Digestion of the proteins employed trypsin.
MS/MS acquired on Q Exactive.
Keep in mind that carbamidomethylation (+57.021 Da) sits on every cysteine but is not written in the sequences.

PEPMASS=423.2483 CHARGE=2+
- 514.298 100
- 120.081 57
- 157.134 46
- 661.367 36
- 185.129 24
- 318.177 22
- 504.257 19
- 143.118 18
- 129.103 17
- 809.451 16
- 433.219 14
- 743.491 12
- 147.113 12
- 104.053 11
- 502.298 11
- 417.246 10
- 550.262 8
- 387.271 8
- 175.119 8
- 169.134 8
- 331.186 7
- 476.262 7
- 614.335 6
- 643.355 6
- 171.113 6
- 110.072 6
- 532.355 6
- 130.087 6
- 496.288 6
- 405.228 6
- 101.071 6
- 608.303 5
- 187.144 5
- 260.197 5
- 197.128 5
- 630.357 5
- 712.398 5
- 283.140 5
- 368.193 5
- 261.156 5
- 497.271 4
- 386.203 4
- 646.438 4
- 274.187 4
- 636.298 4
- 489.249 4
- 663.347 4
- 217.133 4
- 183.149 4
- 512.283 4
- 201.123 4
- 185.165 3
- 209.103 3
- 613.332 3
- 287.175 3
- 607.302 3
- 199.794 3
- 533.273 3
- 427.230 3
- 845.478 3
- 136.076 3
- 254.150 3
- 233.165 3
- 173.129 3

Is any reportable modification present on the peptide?
No reportable modification.

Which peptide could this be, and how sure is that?
ALFPVGNK (confidence 99%)

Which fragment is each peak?
147.113 → y1
261.156 → y2
318.177 → y3
417.246 → y4
514.298 → y5
661.367 → y6
331.186 → y6^2
185.129 → b2
129.103 → y1-H2O
130.087 → y1-NH3
497.271 → y5-NH3
157.134 → a2
169.134 → internal PV-CO
197.128 → internal PV
254.150 → internal PVG
368.193 → internal PVGN
120.081 → imm F